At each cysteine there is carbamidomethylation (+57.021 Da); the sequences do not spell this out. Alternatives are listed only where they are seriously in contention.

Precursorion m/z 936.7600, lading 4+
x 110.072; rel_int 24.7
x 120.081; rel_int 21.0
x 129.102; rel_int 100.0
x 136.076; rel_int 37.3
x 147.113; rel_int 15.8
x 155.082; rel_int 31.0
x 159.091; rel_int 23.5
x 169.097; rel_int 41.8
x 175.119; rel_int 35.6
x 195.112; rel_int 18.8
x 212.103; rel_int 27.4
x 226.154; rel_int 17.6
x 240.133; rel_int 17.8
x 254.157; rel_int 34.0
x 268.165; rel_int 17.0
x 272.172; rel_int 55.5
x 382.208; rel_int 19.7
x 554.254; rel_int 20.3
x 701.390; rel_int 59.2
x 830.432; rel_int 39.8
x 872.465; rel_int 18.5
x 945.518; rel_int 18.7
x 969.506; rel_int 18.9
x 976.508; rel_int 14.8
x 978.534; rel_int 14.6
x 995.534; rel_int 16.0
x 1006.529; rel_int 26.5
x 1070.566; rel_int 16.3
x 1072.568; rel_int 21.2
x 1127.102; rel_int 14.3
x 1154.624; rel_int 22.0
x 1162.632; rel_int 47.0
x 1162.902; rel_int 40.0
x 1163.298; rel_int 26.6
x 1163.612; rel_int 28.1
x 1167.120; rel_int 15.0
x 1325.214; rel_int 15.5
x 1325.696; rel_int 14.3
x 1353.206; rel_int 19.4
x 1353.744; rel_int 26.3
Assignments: 175.119 = y1 +R; 272.172 = y2 +P; 701.390 = y7; 830.432 = y8 +E; 1154.624 = y11 +PNL; 1006.529 = y19++; 1070.566 = y20++ +K; 1127.102 = y21++ +L; 1162.632 = y22++ +A; 1353.206 = y26++; 969.506 = y18-NH3++; 169.097 = b2-H2O; 240.133 = b3-H2O; 382.208 = internal-PGVQ; 554.254 = internal-PGVQGD
Matches:
* VSAPGVQGDVKGPQVALKGSRVDIETPNLEGTLTGPR at M+1	fairly high, 85%
Mods: none; Elemental formula: C161H272N48O54; Cleavages seen: 10 of 36; Species: Homo sapiens; Order not shown by the fragments: V1-K11, G12-V15, G19-T26, P27-L29, G31-G35

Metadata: The sample was sourced from Homo sapiens. Recorded for this sample: material: primary fibroblasts; treatment: interleukin 1-beta; extract: cytoplasmic fraction; method: Q Exactive, data-dependent, label-free. Digestion protease: trypsin. Which fragmentation method? HCD.